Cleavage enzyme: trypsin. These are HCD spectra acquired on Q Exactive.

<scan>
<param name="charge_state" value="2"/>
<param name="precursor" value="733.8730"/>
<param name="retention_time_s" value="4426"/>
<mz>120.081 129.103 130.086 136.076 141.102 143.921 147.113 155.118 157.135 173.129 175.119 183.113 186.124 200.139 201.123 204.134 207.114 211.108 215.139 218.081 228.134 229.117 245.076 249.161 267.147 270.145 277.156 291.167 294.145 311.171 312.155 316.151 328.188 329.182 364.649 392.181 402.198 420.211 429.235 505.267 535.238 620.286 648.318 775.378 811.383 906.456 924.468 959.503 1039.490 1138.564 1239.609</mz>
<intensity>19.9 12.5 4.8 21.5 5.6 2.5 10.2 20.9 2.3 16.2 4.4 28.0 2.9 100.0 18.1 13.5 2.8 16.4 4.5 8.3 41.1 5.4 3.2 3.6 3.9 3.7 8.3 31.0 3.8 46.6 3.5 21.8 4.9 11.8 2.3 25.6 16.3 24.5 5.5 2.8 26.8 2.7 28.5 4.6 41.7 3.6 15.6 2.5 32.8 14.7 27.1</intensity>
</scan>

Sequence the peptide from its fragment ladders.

Precursor m/z 733.8730 at 2+ works out to 1465.731 Da neutral mass.

y-ion ladder, read starting at the C-terminus, from H2O plus a proton (19.018):
y1 147.113: +128.095 = K
y2 204.134: +57.021 = G
y3 291.167: +87.033 = S
y4 420.211: +129.044 = E
y5 535.238: +115.027 = D
y6 648.318: +113.080 = L/I
y7 811.383: +163.065 = Y
y8 924.468: +113.085 = L/I
y9 1039.490: +115.022 = D
y10 1138.564: +99.074 = V
y11 1239.609: +101.045 = T
What is left from the last y ion to MH+: 227.13 = a mass that would fit A + R, or L/I + N, or Q + V

From the N-terminus, the b series, with one proton (1.007) as its origin:
b2 228.134: +227.127 = a mass that would fit A + R, or L/I + N, or Q + V
b3 329.182: +101.048 = T

The steps fix [227.127]TVDLYLDESGK, where a mass stands for residues that they leave open. I and L are not distinguished.

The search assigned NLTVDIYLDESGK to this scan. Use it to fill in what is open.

227.127: NL, 227.127 by calculation
Whole peptide: calculated 1465.730 Da, measured 1465.731.

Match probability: 0.99
Marked peaks: [(147.113, "y1"), (204.134, "y2"), (291.167, "y3"), (420.211, "y4"), (535.238, "y5"), (648.318, "y6"), (811.383, "y7"), (924.468, "y8"), (1039.490, "y9"), (1138.564, "y10"), (1239.609, "y11"), (228.134, "b2"), (329.182, "b3"), (129.103, "y1-H2O"), (130.086, "y1-NH3"), (186.124, "y2-H2O"), (402.198, "y4-H2O"), (316.151, "y6-NH3²⁺"), (906.456, "y8-H2O"), (211.108, "b2-NH3"), (311.171, "b3-H2O"), (312.155, "b3-NH3"), (200.139, "a2"), (173.129, "TV-CO internal"), (183.113, "TV-H2O internal"), (201.123, "TV internal"), (215.139, "LT internal"), (229.117, "DI internal"), (245.076, "DE internal"), (249.161, "IY-CO internal"), (277.156, "IY internal"), (328.188, "VDI internal"), (392.181, "DIY internal"), (429.235, "LTVD internal"), (505.267, "DIYL internal"), (136.076, "immonium Y")]